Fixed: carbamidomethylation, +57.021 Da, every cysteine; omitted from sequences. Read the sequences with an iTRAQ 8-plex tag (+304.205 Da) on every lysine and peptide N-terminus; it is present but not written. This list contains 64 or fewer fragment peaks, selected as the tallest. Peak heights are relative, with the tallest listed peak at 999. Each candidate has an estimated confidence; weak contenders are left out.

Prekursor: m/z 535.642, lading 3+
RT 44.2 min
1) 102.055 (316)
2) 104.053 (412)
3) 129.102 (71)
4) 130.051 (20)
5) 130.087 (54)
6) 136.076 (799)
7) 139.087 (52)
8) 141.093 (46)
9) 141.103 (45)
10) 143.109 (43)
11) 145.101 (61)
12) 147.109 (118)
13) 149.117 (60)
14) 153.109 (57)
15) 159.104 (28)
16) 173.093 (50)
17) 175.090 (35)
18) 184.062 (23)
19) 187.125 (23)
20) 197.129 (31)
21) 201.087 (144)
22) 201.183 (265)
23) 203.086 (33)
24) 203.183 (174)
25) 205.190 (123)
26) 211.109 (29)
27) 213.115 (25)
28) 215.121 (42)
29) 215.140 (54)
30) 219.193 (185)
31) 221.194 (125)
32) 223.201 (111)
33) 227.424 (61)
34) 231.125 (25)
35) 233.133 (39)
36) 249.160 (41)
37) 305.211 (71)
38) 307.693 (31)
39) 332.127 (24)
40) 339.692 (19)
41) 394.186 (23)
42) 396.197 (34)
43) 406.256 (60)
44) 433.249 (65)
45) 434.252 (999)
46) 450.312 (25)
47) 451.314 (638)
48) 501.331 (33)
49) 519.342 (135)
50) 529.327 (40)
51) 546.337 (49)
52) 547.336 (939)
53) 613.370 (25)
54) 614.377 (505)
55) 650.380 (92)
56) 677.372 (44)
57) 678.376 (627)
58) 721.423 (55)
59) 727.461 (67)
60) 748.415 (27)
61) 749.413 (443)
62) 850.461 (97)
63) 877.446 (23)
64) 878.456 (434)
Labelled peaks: [(434.25, "b1+"), (547.34, "b2+"), (136.08, "Y immonium"), (451.31, "y1+"), (678.38, "b3+"), (614.38, "y2+"), (749.41, "b4+"), (878.46, "b5+"), (104.05, "M immonium"), (102.06, "E immonium"), (201.09, "internal AE"), (519.34, "a2+"), (850.46, "a5+"), (650.38, "a3+"), (305.21, "intact tag"), (727.46, "y3+"), (406.26, "a1+"), (173.09, "internal AE-CO"), (529.33, "b2-H2O+"), (175.09, "internal MA-CO"), (203.09, "internal MA"), (307.69, "y2++"), (332.13, "internal MAE")]
Candidates, best first:
  EIMAEIYK: 99%
PTMs: only the fixed ones | Calculated monoisotopic mass: 1603.9105 Da | Matched intensity: 74% | Bonds covered: 7 of 7 | Residues whose order the peaks leave open: none

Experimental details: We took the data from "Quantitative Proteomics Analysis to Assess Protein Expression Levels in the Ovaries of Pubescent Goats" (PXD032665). The sample derives from Capra hircus. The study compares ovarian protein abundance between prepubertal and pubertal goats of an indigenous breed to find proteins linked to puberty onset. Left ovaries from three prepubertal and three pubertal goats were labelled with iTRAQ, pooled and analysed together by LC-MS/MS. Sample conditions: strain: Anhui white goat; material: ovary; itraq mix: prepubertal and pubertal ovaries. The sample was digested using trypsin. Tandem mass spectra were obtained on Q Exactive HF.